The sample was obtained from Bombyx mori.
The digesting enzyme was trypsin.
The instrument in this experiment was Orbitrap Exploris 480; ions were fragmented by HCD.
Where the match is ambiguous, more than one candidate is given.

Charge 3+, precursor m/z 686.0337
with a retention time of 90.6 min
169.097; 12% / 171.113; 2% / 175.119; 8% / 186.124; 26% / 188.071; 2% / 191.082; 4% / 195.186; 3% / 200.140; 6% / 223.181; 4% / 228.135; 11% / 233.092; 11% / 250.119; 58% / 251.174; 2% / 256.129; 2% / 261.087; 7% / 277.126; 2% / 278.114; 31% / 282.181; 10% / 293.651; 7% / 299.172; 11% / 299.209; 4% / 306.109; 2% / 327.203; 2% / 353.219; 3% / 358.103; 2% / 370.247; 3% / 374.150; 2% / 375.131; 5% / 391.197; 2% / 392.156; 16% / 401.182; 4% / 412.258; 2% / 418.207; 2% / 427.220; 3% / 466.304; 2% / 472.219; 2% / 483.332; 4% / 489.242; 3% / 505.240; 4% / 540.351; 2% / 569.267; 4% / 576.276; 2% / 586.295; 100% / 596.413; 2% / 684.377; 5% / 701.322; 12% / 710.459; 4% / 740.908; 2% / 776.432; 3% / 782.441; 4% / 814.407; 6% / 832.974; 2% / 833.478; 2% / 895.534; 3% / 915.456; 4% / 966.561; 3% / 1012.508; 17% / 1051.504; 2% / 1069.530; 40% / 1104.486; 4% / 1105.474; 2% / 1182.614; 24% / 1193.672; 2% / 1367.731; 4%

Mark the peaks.
175.119 y1 +R
418.207 y3 +NE
489.242 y4 +A
586.295 y5 +P
293.651 y5++
701.322 y6 +D
814.407 y7 +L
915.456 y8 +T
1012.508 y9 +P
1069.530 y10 +G
1182.614 y11 +L
1367.731 y12 +K(+57.02)
740.908 y13++ +L
776.432 y14++ +A
832.974 y15++ +L
278.114 b2 +NY
392.156 b3 +N
505.240 b4 +L
576.276 b5 +A
401.182 y3-NH3
472.219 y4-NH3
569.267 y5-NH3
261.087 b2-NH3
374.150 b3-H2O
375.131 b3-NH3
250.119 a2
169.097 internal PA
171.113 internal LG
200.140 internal NL-CO
228.135 internal NL
256.129 internal GPT
299.172 internal NLA
299.209 internal LK(+57.02)
370.247 internal ALK(+57.02)
391.197 internal YNL
412.258 internal NLAL
427.220 internal PTLD
483.332 internal LALK(+57.02)
833.478 y15++ 13C

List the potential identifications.
1. NYNLALK(+57.02)LGPTLDPANER (fairly high, 90%)

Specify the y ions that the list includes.
y1, y3, y4, y5, y6, y7, y8, y9, y10, y11, y12, y13, y14 and y15.